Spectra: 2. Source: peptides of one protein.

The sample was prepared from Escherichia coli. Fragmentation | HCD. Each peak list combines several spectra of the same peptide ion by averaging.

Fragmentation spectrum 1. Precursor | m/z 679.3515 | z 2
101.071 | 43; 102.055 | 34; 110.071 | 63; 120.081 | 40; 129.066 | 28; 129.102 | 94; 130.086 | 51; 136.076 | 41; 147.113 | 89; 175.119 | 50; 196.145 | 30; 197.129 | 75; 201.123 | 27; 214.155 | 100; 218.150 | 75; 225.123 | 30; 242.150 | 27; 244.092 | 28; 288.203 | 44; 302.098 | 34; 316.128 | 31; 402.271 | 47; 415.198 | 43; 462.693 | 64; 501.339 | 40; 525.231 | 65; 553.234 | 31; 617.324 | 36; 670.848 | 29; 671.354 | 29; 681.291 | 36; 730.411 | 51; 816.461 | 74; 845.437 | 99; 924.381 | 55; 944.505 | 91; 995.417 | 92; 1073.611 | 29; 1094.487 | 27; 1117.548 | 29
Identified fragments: 101.071 (a2) | 102.055 (imm. E) | 129.066 (b2) | 129.102 (y1-H2O) | 130.086 (y1-NH3) | 147.113 (y1) | 244.092 (b3) | 617.324 (y5) | 730.411 (y6) | 845.437 (y7) | 944.505 (y8)
Top candidate: GADAVVDLNNELK (almost certain, 99%)

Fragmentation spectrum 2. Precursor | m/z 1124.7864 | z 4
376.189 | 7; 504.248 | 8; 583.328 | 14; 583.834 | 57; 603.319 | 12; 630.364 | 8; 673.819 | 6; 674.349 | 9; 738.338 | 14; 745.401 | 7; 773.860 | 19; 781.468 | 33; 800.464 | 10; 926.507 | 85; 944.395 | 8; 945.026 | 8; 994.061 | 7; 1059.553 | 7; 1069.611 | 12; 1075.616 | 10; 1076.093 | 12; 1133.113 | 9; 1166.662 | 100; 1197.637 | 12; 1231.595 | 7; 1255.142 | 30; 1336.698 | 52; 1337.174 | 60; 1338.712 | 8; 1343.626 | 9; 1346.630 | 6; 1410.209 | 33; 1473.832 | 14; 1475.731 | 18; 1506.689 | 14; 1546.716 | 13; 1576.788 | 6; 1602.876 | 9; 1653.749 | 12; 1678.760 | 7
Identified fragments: 376.189 (b3) | 504.248 (b4) | 583.834 (y12²⁺) | 603.319 (b5) | 630.364 (y6) | 673.819 (b13²⁺) | 674.349 (b6) | 738.338 (b14²⁺) | 745.401 (b7) | 773.860 (b15²⁺) | 800.464 (y8) | 994.061 (y20²⁺) | 1059.553 (b10) | 1069.611 (y11) | 1133.113 (y22²⁺) | 1166.662 (y12) | 1197.637 (y23²⁺) | 1231.595 (b12) | 1255.142 (y24²⁺) | 1346.630 (b13) | 1410.209 (y26²⁺) | 1473.832 (y15) | 1475.731 (y27²⁺) | 1546.716 (b15) | 1602.876 (y16)
Top candidate: FLDQVAAKDAGDDEAMFYDEDYVTALEHGLPPTAGLGIGIDR (almost certain, 99%)

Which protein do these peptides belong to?
Lysine--tRNA ligase (lysS, P0A8N3).

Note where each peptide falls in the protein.
GADAVVDLNNELK (8-20), FLDQVAAKDAGDDEAMFYDEDYVTALEHGLPPTAGLGIGIDR (440-481).

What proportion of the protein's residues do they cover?
55 of 505 residues, which is 11%.